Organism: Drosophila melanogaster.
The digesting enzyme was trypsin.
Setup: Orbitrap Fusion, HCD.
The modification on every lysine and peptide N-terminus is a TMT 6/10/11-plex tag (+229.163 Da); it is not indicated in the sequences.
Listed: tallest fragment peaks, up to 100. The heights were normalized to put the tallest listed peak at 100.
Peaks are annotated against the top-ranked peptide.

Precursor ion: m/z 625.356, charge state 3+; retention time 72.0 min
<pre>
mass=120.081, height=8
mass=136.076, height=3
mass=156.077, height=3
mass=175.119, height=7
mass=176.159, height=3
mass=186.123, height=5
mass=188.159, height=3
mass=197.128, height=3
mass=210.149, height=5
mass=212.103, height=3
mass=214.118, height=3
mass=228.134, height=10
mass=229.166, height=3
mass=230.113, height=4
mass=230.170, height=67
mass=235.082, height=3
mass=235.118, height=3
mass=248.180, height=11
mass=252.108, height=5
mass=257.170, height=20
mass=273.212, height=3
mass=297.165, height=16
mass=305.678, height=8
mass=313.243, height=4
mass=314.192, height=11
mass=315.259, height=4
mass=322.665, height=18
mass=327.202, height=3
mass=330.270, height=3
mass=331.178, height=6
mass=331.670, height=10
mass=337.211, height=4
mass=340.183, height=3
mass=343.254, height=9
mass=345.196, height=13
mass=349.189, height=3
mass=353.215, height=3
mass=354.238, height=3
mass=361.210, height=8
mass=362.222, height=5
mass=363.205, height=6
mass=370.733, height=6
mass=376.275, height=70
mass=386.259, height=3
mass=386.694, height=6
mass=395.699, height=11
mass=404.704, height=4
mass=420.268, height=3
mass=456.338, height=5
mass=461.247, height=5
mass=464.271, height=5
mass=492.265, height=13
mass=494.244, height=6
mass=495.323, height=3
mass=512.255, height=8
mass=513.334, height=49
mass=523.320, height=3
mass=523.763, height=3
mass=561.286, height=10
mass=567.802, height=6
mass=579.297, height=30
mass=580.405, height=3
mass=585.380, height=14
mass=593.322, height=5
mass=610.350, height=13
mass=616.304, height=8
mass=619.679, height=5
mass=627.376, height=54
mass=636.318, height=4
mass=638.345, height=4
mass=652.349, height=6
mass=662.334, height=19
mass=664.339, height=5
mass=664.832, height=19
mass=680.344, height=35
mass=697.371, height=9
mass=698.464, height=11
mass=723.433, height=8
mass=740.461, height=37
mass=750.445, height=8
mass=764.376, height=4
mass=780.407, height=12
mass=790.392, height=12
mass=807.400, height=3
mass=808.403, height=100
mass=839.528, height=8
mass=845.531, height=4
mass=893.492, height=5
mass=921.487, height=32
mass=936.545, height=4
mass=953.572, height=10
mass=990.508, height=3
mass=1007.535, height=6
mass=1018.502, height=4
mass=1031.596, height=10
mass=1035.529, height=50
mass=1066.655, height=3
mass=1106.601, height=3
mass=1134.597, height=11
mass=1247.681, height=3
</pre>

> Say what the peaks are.
y1+ +K (376.28); y2+ +H (513.33); y2++ (257.17); y3+ +N (627.38); y3++ (314.19); y4+ +L (740.46); y4++ (370.73); y5+ +V (839.53); y5++ (420.27); y6+ +N (953.57); y7+ +L (1066.66); b1+ +D (345.20); b2+ +F (492.27); b3+ +S (579.30); b4+ +T (680.34); b5+ +Q (808.40); b6+ +L (921.49); b7+ +N (1035.53); b8+ +V (1134.60); b9+ +L (1247.68); y2-H2O+ (495.32); y3-NH3+ (610.35); y3-NH3++ (305.68); y4-NH3+ (723.43); y4-NH3++ (362.22); y6-NH3+ (936.55); b3-H2O+ (561.29); b4-H2O+ (662.33); b5-H2O+ (790.39); b7-NH3+ (1018.50); a2+ (464.27); a4+ (652.35); a5+ (780.41); a6+ (893.49); a7+ (1007.54); a8+ (1106.60); precursor-NH3+++ (619.68); int. NV-CO (186.12); int. TQ-H2O (212.10); int. NV (214.12); int. LN (228.13); int. TQ (230.11); int. NH (252.11); int. LNV (327.20); imm(F) (120.08); intact tag (230.17)

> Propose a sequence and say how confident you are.
* DFSTQLNVLNHK: 99%

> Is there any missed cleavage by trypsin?
Missed cleavages: none.

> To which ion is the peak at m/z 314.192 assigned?
The signal at m/z 314.192 corresponds to y3++, namely the last 3 residues (NHK), charge 2+.